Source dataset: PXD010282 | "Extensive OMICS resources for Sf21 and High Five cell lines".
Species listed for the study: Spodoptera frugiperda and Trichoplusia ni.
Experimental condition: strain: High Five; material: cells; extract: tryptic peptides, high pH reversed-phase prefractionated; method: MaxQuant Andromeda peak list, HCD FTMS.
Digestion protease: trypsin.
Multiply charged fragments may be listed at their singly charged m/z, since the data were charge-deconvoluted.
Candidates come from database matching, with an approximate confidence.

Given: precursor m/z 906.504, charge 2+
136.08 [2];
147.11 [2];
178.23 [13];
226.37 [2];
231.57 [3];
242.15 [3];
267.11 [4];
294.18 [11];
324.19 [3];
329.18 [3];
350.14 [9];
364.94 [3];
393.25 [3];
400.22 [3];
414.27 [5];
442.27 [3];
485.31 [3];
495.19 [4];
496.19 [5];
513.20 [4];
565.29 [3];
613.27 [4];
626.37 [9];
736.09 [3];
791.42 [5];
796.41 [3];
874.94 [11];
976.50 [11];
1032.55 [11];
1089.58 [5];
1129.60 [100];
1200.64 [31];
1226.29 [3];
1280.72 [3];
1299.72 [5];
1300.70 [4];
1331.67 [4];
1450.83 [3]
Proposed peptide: ASLQLVAPPPPDSAPPVR [0.90]
PTMs: none
Explained intensity: 59%
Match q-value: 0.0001
Source protein: Serine/arginine repetitive matrix protein 2 isoform X2 (LOC113494532, A0A7E5VKI5)
Protein's organism: Trichoplusia ni
Order not fixed by the main ion series: A1-Q4, P9-D12, S13-R18
Assigned peaks:
y6	626.37
y10	1032.55
y11 +P	1129.60
y12 +A	1200.64
y13 +V	1299.72
b4	400.22
LQ internal	242.15
PPV internal	294.18
SLQ internal	329.18
SLQL internal	442.27